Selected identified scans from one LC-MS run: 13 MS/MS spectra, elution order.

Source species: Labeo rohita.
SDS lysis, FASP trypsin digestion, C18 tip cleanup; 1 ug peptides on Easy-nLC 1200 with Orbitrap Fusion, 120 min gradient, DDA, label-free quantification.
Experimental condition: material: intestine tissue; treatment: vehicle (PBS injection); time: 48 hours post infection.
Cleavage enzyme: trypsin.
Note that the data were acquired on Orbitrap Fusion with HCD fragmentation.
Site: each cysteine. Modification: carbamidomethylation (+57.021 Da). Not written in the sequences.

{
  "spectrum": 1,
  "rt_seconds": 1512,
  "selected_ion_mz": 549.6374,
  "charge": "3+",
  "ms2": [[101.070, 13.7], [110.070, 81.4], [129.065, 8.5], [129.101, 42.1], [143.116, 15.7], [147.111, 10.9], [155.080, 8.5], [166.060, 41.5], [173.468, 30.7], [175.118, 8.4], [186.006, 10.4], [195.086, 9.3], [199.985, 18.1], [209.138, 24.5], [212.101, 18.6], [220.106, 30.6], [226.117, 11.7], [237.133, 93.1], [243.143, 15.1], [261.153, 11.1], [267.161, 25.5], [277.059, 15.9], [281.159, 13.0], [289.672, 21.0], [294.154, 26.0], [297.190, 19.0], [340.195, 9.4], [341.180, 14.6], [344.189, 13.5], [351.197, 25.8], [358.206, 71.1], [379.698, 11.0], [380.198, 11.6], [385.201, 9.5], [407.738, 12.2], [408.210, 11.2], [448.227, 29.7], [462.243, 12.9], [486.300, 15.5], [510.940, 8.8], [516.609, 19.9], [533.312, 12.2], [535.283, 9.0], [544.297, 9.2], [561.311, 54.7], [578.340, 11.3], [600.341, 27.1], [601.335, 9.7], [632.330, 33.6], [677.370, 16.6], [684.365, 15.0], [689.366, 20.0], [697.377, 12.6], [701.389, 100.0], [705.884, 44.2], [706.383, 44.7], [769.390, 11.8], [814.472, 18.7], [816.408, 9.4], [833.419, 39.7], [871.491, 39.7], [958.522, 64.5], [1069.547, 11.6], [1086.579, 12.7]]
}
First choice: VHGPGLQSGITNKPNK
Reliability: 99%
Other contenders: nothing close
Peak identities: imm(Q) at 101.070, imm(H) at 110.070, y1-H2O+ at 129.101, y1+ at 147.111, int. GP at 155.080, int. HG at 195.086, a2+ at 209.138, int. PN at 212.101, b2+ at 237.133, y2-H2O+ at 243.143, y2+ at 261.153, b6++ at 281.159, b3+ at 294.154, y3-H2O+ at 340.195, y3-NH3+ at 341.180, int. TNK at 344.189, y6++ at 351.197, y3+ at 358.206, b8-H2O++ at 379.698, y7++ at 407.738, b9-H2O++ at 408.210, b5+ at 448.227, y4+ at 486.300, y15+++ at 516.609, a6+ at 533.312, y10-NH3++ at 535.283, b6+ at 561.311, y5+ at 600.341, y13++ at 677.370, y6-NH3+ at 684.365, b7+ at 689.366, y14-NH3++ at 697.377, y6+ at 701.389, y14++ at 705.884, y14++ iso1 at 706.383, y7+ at 814.472, b9+ at 833.419, y8+ at 871.491, y9+ at 958.522, y10-NH3+ at 1069.547, y10+ at 1086.579

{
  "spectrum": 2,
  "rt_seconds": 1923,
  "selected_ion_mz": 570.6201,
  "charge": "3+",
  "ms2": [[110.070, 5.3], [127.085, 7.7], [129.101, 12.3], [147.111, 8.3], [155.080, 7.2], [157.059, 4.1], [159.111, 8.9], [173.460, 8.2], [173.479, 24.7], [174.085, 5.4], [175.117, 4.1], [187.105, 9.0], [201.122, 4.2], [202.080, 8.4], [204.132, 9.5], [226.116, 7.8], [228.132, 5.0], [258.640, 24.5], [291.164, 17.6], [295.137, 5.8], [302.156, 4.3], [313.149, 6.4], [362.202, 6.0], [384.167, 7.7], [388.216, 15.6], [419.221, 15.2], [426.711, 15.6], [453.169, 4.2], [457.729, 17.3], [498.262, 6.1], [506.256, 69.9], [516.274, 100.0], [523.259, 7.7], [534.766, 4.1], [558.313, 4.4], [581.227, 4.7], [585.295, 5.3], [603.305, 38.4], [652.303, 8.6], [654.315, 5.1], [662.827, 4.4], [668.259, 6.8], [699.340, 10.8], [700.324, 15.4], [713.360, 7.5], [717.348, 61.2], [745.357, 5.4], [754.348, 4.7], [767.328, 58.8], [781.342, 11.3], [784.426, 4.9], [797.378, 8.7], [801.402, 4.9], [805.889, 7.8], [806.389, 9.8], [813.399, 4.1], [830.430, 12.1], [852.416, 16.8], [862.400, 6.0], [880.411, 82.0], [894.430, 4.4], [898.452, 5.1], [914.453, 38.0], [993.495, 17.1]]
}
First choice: VSQAHEDIINSPGASGK
Reliability: 99%
Other contenders: nothing close
Peak identities: imm(H) at 110.070, int. PG-CO at 127.085, y1-H2O+ at 129.101, y1+ at 147.111, int. PG at 155.080, a2+ at 159.111, int. NS-CO at 174.085, b2+ at 187.105, int. NS at 202.080, y2+ at 204.132, int. PGA at 226.116, int. IN at 228.132, y6++ at 258.640, y3+ at 291.164, y7++ at 302.156, int. SPGA at 313.149, y4+ at 362.202, b7++ at 384.167, y5+ at 419.221, int. AHED at 453.169, y6-H2O+ at 498.262, y6+ at 516.274, b5+ at 523.259, y7-H2O+ at 585.295, y7+ at 603.305, b6+ at 652.303, y13-NH3++ at 654.315, y13++ at 662.827, y8-H2O+ at 699.340, y8-NH3+ at 700.324, y8+ at 717.348, b7+ at 767.328, y16-NH3++ at 797.378, y16++ at 805.889, y16++ iso1 at 806.389, y9-NH3+ at 813.399, y9+ at 830.430, a8+ at 852.416, b8-H2O+ at 862.400, b8+ at 880.411, b9+ at 993.495

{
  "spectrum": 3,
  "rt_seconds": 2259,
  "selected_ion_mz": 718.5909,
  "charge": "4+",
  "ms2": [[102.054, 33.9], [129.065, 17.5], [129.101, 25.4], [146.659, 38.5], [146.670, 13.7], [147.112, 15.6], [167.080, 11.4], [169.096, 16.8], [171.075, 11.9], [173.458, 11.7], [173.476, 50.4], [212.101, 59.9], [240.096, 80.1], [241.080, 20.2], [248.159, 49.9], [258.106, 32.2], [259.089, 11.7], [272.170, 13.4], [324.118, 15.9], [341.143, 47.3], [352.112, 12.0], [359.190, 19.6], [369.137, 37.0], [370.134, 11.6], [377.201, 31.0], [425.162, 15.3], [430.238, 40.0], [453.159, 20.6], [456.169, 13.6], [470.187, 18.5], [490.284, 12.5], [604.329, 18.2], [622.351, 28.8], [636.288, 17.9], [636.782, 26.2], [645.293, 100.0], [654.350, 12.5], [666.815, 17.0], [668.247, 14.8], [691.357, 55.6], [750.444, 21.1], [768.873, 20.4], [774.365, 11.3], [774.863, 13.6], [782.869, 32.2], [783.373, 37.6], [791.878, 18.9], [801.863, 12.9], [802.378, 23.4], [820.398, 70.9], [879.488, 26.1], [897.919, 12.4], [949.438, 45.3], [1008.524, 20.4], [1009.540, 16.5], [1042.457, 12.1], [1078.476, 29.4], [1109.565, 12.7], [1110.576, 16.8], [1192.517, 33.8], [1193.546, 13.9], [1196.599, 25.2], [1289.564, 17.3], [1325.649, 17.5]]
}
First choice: EQESTEEKPKEPAVPNEEESNIETK
Reliability: 99%
Other contenders: nothing close
Peak identities: a1+ at 102.054, y1-H2O+ at 129.101, y1+ at 147.112, int. PA at 169.096, int. PN at 212.101, b2-H2O+ at 240.096, b2-NH3+ at 241.080, y2+ at 248.159, b2+ at 258.106, int. EE at 259.089, int. PNE at 341.143, y3-H2O+ at 359.190, b3-H2O+ at 369.137, y3+ at 377.201, b4-H2O+ at 456.169, int. PNEE at 470.187, y4+ at 490.284, y5+ at 604.329, int. PKEPAV at 622.351, y11-H2O++ at 636.288, y11-NH3++ at 636.782, y11++ at 645.293, y6+ at 691.357, b14-H2O++ at 782.869, b14-H2O++ iso1 at 783.373, b14++ at 791.878, y7+ at 820.398, y8+ at 949.438, y9+ at 1078.476, y10+ at 1192.517

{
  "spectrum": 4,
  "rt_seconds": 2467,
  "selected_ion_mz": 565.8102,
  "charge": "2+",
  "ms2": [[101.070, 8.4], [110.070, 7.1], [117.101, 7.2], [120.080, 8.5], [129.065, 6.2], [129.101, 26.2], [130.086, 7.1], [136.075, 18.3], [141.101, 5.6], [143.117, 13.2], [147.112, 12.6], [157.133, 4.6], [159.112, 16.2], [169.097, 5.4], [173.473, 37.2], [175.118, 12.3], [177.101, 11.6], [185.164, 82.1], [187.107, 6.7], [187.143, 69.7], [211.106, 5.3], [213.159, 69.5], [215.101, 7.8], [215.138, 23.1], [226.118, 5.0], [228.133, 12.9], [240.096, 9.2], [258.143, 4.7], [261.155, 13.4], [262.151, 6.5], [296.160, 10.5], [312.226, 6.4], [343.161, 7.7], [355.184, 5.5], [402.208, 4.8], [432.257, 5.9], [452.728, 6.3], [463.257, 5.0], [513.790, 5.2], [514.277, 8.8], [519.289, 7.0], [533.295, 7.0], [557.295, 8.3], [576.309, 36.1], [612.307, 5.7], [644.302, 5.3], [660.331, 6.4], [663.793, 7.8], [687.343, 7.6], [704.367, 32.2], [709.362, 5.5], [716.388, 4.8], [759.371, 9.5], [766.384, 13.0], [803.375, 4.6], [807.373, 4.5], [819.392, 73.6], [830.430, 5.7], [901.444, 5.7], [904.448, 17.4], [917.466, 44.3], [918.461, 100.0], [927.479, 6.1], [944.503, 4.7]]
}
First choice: VLVDQGSGLSR
Reliability: 99%
Other contenders: nothing close
Peak identities: imm(Q) at 101.070, y1+ at 175.118, a2+ at 185.164, int. VD-CO at 187.107, b2+ at 213.159, int. VD at 215.101, int. SGL at 258.143, y2+ at 262.151, b3+ at 312.226, int. VDQ at 343.161, y4+ at 432.257, y5+ at 519.289, p-NH3++ at 557.295, y6+ at 576.309, y7-NH3+ at 687.343, y7+ at 704.367, y8+ at 819.392, y9-NH3+ at 901.444, y9+ at 918.461

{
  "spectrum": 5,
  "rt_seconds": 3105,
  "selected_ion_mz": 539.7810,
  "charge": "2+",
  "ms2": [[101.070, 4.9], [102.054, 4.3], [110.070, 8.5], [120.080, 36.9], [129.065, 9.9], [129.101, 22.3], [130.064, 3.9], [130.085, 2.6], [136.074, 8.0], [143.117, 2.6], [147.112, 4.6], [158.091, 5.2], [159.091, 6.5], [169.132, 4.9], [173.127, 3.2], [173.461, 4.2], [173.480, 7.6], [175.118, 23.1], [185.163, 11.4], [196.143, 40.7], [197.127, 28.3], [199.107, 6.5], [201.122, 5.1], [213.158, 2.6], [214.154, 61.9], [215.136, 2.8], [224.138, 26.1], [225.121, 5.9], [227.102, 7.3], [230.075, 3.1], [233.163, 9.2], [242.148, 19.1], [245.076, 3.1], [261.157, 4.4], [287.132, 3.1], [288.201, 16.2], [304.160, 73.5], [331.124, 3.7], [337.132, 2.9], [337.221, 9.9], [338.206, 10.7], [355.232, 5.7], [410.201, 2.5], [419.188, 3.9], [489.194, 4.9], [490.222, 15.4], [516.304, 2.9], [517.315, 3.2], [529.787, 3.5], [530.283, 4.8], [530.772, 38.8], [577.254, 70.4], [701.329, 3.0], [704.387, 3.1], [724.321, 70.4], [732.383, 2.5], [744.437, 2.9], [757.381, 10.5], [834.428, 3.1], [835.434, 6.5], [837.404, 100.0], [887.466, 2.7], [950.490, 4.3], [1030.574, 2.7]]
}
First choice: QILFSADER
Reliability: 99%
Other contenders: nothing close
Peak identities: a1+ at 101.070, imm(E) at 102.054, imm(F) at 120.080, y1-NH3+ at 158.091, y1+ at 175.118, a2+ at 214.154, b2-H2O+ at 224.138, b2-NH3+ at 225.121, int. LF-CO at 233.163, b2+ at 242.148, int. DE at 245.076, int. LF at 261.157, y2-NH3+ at 287.132, y2+ at 304.160, b3-H2O+ at 337.221, b3-NH3+ at 338.206, b3+ at 355.232, y7-H2O++ at 410.201, y3+ at 419.188, y4+ at 490.222, p-H2O++ at 530.772, y5+ at 577.254, y6+ at 724.321, b7-H2O+ at 757.381, y7+ at 837.404, y8+ at 950.490

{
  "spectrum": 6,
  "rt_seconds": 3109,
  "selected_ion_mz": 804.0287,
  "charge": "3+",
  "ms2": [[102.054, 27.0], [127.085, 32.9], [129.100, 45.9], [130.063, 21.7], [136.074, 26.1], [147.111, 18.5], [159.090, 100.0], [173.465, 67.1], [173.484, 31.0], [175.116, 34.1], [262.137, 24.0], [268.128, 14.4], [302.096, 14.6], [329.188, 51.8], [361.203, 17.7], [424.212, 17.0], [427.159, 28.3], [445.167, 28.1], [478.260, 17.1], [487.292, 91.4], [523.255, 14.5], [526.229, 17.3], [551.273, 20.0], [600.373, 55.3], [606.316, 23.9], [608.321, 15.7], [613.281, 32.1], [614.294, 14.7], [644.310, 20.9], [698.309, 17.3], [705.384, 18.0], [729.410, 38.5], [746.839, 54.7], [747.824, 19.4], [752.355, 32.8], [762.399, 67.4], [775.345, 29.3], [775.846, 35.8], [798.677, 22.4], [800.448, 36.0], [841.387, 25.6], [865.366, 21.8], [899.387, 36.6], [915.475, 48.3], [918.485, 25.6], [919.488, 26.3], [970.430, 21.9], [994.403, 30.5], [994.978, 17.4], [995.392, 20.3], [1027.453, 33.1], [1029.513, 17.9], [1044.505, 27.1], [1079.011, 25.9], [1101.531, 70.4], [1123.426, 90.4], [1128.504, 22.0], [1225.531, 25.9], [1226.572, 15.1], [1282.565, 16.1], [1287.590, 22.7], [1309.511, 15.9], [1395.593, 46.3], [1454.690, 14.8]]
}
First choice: KAEDEYEEEWGEDAELPSKR
Reliability: 99%
Other contenders: nothing close
Peak identities: imm(E) at 102.054, imm(Y) at 136.074, imm(W) at 159.090, y1+ at 175.116, int. GED at 302.096, int. EEW at 445.167, y4+ at 487.292, y10++ at 551.273, y5+ at 600.373, y11++ at 644.310, y6+ at 729.410, y7+ at 800.448, y8+ at 915.475, y9+ at 1044.505, y10+ at 1101.531, b9+ at 1123.426, b10+ at 1309.511

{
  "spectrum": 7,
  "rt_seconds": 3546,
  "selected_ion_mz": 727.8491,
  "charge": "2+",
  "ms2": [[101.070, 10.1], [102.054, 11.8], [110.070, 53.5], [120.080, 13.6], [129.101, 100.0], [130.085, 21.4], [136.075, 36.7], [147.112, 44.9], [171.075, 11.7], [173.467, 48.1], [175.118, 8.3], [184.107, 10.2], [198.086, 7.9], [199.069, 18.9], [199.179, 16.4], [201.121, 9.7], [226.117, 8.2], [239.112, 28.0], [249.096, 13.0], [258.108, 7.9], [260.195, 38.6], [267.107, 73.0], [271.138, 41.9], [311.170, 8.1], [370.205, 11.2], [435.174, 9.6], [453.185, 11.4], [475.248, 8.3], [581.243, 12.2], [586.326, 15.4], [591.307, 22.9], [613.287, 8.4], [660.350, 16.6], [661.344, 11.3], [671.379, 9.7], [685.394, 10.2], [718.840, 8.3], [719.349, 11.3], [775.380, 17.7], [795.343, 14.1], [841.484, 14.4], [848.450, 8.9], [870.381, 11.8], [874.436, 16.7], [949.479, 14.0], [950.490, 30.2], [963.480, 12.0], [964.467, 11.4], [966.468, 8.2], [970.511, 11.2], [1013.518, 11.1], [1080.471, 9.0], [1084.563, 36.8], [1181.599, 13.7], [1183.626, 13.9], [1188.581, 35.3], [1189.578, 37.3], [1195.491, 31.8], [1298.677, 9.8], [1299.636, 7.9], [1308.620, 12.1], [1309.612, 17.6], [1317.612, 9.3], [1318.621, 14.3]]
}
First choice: ESVKYEQTDDIK
Reliability: 90%
Other contenders: nothing close
Peak identities: imm(Q) at 101.070, a1+ at 102.054, y1-H2O+ at 129.101, y1-NH3+ at 130.085, imm(Y) at 136.075, y1+ at 147.112, b2-H2O+ at 199.069, y2+ at 260.195, y5+ at 591.307, p-H2O++ at 718.840, y6+ at 719.349, b9+ at 1080.471, b10+ at 1195.491, y11-NH3+ at 1308.620

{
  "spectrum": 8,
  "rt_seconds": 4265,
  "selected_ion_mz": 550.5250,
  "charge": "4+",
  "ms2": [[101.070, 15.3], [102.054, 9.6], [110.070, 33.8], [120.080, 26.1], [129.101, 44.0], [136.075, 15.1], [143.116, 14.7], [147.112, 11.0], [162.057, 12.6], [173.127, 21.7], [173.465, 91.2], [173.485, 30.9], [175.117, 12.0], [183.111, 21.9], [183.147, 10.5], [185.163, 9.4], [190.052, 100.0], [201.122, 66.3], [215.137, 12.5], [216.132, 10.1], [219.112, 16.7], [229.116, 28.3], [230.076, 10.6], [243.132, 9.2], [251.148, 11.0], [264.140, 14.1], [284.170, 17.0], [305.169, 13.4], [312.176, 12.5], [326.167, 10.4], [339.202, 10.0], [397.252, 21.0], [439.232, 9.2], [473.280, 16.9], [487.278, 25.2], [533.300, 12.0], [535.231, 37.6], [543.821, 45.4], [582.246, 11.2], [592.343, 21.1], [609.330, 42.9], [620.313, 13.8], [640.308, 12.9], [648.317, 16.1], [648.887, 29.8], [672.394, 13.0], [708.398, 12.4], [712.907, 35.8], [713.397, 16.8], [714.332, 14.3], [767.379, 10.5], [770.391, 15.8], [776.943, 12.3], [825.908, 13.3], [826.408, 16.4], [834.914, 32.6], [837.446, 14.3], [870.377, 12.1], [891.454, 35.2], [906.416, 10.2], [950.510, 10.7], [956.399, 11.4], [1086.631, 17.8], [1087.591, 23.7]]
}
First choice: [+42.0106]-M[+15.9949]EVIEDSHLHLEVPDLHK
Reliability: 99%
Other contenders: nothing close
Peak identities: imm(E) at 102.054, imm(H) at 110.070, y1-H2O+ at 129.101, y1+ at 147.112, a1+ at 162.057, b1+ at 190.052, y2+ at 284.170, y5++ at 305.169, int. EVP at 326.167, y3+ at 397.252, y5+ at 609.330, y6+ at 708.398, y13++ at 770.391, y14-H2O++ at 825.908, y14-NH3++ at 826.408, y14++ at 834.914, y7+ at 837.446, y15++ at 891.454

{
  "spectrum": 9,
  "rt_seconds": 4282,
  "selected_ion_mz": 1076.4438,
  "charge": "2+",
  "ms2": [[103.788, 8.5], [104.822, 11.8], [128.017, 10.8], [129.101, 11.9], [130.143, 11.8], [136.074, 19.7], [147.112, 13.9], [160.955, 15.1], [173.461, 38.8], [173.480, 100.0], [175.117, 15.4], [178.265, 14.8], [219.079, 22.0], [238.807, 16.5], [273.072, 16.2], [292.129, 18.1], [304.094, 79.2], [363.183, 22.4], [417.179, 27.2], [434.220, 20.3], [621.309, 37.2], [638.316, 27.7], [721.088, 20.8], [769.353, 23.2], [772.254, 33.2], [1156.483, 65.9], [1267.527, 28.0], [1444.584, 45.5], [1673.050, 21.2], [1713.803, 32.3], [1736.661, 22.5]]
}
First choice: DMGLYQCQGNSEMGFATDK
Reliability: 99%
Other contenders: nothing close
Peak identities: y1-H2O+ at 129.101, imm(Y) at 136.074, y1+ at 147.112, a2+ at 219.079, int. YQ at 292.129, b3+ at 304.094, y3+ at 363.183, b4+ at 417.179, y4+ at 434.220, y6+ at 638.316, y7+ at 769.353, y11+ at 1156.483, y12-NH3+ at 1267.527, y13+ at 1444.584

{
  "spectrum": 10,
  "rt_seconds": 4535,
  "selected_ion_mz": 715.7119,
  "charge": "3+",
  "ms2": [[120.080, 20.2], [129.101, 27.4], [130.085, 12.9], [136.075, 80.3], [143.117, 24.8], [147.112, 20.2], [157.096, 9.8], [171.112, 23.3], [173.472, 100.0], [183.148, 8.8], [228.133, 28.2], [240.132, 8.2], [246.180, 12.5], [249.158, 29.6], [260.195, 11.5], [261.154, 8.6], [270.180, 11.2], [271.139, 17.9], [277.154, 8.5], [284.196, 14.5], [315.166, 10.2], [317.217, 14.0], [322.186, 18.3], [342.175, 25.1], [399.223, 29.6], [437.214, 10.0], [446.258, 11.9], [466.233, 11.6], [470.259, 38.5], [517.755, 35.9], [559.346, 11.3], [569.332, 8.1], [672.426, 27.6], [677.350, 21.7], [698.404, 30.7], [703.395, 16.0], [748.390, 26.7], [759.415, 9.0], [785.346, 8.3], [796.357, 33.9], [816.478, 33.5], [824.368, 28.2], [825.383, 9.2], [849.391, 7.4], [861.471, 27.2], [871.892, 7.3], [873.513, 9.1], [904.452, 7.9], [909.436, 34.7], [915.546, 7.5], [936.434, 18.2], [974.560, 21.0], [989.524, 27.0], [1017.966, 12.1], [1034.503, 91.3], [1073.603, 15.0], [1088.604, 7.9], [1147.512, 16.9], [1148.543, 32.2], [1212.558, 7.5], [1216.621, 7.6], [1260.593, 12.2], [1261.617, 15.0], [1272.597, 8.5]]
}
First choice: AGSHITGGDIYGTVLENSLIK
Reliability: 90%
Other contenders: nothing close
Peak identities: y1-H2O+ at 129.101, y1-NH3+ at 130.085, imm(Y) at 136.075, y1+ at 147.112, y2+ at 260.195, int. NSL at 315.166, b5+ at 466.233, y6+ at 703.395, b9+ at 796.357, y7+ at 816.478, b10+ at 909.436, y8+ at 915.546, b13-H2O+ at 1212.558
Looks chimeric with: AVLNPLCQVDFR (2+, m/z 716.38): b2+ at 171.112, b3+ at 284.196, y2+ at 322.186, y3+ at 437.214, y6+ at 824.368, y8+ at 1034.503, y9+ at 1148.543

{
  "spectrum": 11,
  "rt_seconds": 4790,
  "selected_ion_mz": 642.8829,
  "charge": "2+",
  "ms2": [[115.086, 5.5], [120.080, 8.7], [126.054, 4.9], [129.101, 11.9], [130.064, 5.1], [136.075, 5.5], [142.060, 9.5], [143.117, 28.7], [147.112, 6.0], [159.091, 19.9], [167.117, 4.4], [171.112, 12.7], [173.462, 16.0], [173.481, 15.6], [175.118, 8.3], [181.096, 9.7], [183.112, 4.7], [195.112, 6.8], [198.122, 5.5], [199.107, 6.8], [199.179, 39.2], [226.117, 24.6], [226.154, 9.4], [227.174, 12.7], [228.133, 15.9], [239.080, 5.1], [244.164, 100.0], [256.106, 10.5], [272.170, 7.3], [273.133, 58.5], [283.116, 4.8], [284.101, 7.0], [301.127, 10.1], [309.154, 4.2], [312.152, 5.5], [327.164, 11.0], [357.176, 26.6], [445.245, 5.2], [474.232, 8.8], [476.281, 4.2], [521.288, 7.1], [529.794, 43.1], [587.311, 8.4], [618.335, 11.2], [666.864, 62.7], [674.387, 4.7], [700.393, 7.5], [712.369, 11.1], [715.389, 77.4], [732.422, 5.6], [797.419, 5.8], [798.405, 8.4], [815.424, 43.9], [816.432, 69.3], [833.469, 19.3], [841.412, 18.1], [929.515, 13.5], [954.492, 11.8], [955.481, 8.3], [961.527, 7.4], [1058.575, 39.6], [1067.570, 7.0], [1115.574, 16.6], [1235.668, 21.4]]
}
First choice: LLPQTFLLDPK
Reliability: 99%
Other contenders: nothing close
Peak identities: imm(F) at 120.080, y1-H2O+ at 129.101, y1+ at 147.112, a2+ at 199.179, y2-H2O+ at 226.154, b2+ at 227.174, y2+ at 244.164, int. PQT-H2O at 309.154, int. PQT at 327.164, int. PQTF at 474.232, y9++ at 529.794, int. PQTFL at 587.311, b6+ at 700.393, y6-NH3+ at 715.389, y6+ at 732.422, y7+ at 833.469, y8+ at 961.527, y9+ at 1058.575
Looks chimeric with: NWPTPPPALIEASEHLR (3+, m/z 643.34): y1+ at 175.118, b2+ at 301.127, y6+ at 712.369, y7+ at 841.412, y8+ at 954.492, y9+ at 1067.570, y11+ at 1235.668

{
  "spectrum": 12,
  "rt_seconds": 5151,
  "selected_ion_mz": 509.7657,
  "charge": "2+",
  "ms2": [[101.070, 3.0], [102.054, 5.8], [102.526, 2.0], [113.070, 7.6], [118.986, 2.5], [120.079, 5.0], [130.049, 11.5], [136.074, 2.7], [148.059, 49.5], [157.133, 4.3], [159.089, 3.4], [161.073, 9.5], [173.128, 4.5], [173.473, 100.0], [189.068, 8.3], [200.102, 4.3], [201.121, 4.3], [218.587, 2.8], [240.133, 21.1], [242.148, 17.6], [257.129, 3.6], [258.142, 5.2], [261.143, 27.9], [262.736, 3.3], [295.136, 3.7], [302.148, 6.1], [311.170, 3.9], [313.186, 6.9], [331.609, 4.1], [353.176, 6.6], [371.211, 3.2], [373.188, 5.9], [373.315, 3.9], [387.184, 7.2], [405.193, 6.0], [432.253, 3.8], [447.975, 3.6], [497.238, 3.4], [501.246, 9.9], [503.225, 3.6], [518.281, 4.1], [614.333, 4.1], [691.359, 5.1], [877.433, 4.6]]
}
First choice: GMLQAIGSLE
Reliability: 98%
Other contenders: nothing close
Peak identities: imm(Q) at 101.070, imm(E) at 102.054, y1-H2O+ at 130.049, y1+ at 148.059, a2+ at 161.073, b2+ at 189.068, int. IGS-H2O at 240.133, int. AIG at 242.148, int. IGS at 258.142, y2+ at 261.143, b3+ at 302.148, int. LQA at 313.186, int. MLQ at 373.188, y4-H2O+ at 387.184, y4+ at 405.193, b5+ at 501.246, y5+ at 518.281, b6+ at 614.333

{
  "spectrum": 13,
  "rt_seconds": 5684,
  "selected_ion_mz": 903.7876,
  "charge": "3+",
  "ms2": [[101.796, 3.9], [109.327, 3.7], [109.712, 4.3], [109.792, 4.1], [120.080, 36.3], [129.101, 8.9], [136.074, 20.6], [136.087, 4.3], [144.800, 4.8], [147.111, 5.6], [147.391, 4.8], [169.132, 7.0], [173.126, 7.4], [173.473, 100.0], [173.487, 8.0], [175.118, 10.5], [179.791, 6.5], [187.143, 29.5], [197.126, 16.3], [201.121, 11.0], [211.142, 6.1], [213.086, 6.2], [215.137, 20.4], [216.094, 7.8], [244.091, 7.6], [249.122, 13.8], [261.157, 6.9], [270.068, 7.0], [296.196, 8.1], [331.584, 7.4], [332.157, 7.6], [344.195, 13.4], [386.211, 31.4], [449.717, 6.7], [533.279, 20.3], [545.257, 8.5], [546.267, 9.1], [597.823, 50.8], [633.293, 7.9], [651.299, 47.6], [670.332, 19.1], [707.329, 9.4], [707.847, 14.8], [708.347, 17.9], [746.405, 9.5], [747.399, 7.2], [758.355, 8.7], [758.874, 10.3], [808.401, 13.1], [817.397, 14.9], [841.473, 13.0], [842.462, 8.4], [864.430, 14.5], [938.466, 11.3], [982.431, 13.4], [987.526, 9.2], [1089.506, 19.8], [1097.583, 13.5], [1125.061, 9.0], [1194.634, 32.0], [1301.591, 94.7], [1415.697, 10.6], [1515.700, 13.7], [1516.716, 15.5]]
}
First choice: ITFTNEEFLVTLPDGSQFHFPNR
Reliability: 90%
Other contenders: nothing close
Peak identities: imm(F) at 120.080, int. VT-CO at 173.126, y1+ at 175.118, a2+ at 187.143, b2-H2O+ at 197.126, int. VT at 201.121, int. LP at 211.142, int. PD at 213.086, b2+ at 215.137, int. TN at 216.094, int. NE at 244.091, int. TF at 249.122, int. FL at 261.157, b3-H2O+ at 344.195, y3+ at 386.211, y4+ at 533.279, y9++ at 545.257, y11++ at 651.299, y5+ at 670.332, y12++ at 707.847, y12++ iso1 at 708.347, y13++ at 758.355, y6+ at 817.397, y15++ at 864.430, b8+ at 982.431, y9+ at 1089.506, y11+ at 1301.591, y13+ at 1515.700, y13+ iso1 at 1516.716